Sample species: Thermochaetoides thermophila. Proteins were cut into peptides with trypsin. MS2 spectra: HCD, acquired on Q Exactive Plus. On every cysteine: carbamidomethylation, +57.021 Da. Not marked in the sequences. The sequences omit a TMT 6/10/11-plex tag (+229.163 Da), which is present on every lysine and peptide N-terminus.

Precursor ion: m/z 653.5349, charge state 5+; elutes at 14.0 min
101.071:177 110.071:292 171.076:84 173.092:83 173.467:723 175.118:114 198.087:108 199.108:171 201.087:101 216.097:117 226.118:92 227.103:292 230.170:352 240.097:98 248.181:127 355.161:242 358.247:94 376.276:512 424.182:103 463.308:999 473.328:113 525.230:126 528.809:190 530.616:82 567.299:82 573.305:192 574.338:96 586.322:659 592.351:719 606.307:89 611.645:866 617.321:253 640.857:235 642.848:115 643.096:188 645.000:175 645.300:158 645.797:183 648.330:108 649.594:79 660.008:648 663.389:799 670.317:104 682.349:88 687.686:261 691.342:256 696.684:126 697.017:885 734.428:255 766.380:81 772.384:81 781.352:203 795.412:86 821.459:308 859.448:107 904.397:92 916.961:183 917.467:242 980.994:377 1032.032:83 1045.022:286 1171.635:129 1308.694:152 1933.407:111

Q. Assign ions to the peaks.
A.
y1	376.28
y2	463.31
y3	592.35
y4	663.39
y5	734.43
y6	821.46
b2(2+)	358.25
b5(2+)	528.81
b6	1171.64
b6(2+)	586.32
b7	1308.69
b10(3+)	530.62
b11(2+)	859.45
b11(3+)	573.31
b12(2+)	916.96
b12(3+)	611.65
b13(2+)	980.99
b14(2+)	1045.02
b14(3+)	697.02
b16(3+)	772.38
y3-H2O	574.34
AE-CO internal	173.09
SQ-H2O internal	198.09
PE-CO internal	199.11
AE internal	201.09
SQ internal	216.10
QP internal	226.12
PE internal	227.10
QPE internal	355.16
PPSQD internal	525.23
immonium Q	101.07
immonium H	110.07
whole tag	230.17
b12(2+)+i	917.47

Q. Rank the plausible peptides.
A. KQPEDDHPPSQDQQPEQSAAESK (prob. 99%)

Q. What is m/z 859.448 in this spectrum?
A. Ion b11(2+) is the peak at m/z 859.448: the first 11 residues (KQPEDDHPPSQ), charge 2+.

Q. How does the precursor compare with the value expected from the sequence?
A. With a calculated m/z of 653.5335, the error comes to +2.2 ppm.

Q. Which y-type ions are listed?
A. y1, y2, y3, y4, y5 and y6.

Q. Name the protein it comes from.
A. Uncharacterized protein (CTHT_0052020, G0SDJ6, Chaetomium thermophilum), residues 27 to 49.